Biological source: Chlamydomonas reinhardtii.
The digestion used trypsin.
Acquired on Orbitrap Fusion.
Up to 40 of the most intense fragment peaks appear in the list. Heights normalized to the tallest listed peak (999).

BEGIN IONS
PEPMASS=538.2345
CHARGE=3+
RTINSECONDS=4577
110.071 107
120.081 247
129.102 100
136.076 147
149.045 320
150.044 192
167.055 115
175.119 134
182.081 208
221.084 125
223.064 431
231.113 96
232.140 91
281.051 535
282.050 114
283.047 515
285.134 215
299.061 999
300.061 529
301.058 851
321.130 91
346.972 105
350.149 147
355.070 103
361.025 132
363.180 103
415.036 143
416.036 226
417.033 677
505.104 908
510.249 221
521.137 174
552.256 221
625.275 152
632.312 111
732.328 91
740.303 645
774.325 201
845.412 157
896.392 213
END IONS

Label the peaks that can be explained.
H immonium 110.071
F immonium 120.081
y1 175.119
y2 232.140
b2 285.134
b6-H2O++ 350.149
y3 363.180
y4 510.249
b5-H2O 552.256
y5 625.275
y6 740.303
b7 774.325
y8 896.392

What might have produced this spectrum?
HFPSTM(ox)GVDDFMGR, 0.99

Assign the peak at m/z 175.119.
The peak at m/z 175.119 is assigned to y1, which represents the last residue (R), charge 1+.